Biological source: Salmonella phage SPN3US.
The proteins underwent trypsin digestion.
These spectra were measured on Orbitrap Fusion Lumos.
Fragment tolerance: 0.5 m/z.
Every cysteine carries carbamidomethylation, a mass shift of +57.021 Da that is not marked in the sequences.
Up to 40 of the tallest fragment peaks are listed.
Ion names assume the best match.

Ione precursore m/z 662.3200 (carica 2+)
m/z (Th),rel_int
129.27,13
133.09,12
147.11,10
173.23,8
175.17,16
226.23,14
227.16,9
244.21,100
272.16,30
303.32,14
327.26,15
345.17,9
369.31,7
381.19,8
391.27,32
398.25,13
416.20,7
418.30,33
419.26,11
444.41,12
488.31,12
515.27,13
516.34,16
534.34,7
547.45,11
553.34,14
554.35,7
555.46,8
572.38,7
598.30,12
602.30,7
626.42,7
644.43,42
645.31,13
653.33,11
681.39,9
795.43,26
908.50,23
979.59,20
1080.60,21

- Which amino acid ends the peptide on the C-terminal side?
  R, arginine.

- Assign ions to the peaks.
  175.17 y1; 553.34 y5; 681.39 y6; 795.43 y7; 908.50 y8; 979.59 y9; 1080.60 y10; 244.21 b2; 345.17 b3; 416.20 b4; 226.23 b2-H2O; 327.26 b3-H2O; 398.25 b4-H2O; 626.42 b6-NH3; 653.33 p-H2O^2; 554.35 y5 iso1

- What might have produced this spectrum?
  DQTALNQGTGYR, probability 99%

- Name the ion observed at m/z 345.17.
  What appears at m/z 345.17 is b3, namely the first 3 residues (DQT), charge 1+.